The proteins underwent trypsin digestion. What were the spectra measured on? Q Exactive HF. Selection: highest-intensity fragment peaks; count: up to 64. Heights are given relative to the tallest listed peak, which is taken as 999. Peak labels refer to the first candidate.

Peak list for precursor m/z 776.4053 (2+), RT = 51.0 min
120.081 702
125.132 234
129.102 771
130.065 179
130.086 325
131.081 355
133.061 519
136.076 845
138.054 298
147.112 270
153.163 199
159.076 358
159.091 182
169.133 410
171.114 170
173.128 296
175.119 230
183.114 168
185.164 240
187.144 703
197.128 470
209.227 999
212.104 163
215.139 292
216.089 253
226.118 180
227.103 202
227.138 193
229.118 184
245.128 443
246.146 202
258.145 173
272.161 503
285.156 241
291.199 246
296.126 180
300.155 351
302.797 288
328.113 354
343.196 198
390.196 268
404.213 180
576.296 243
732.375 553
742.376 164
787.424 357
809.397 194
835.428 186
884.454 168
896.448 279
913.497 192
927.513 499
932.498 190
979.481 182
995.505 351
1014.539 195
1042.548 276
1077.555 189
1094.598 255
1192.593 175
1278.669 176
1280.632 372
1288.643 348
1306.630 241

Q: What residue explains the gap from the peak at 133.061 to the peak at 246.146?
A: Subtraction gives 113.085, which matches the residue mass of leucine or isoleucine (L/I) (113.084).

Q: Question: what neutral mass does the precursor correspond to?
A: Mass (neutral) 1550.796 Da, computed as (m/z − 1.00728) × 2.

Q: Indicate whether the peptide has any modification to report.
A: Modifications to report: none.

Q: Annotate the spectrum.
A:
131.08,a2
133.06,y1
136.08,imm Y
159.08,b2
229.12,y2-NH3
246.15,y2
272.16,b3
300.16,internal IAD
343.20,b4
896.45,y7
913.50,b9
995.51,y8
1042.55,b10
1077.56,y9-NH3
1094.60,y9
1192.59,y10-NH3
1280.63,y11
1288.64,b12-H2O

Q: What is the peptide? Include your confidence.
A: SAIADVVTREYTIN (confidence 99%)

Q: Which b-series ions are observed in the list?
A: b2, b3, b4, b9 and b10.

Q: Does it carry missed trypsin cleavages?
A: 1, on the C-terminal side of R9.

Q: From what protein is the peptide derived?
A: 60S ribosomal protein L31 (ABL_07957, A0A100IQQ9, Aspergillus niger), residues 13 to 26 (not unique: other genes encoding it, 4).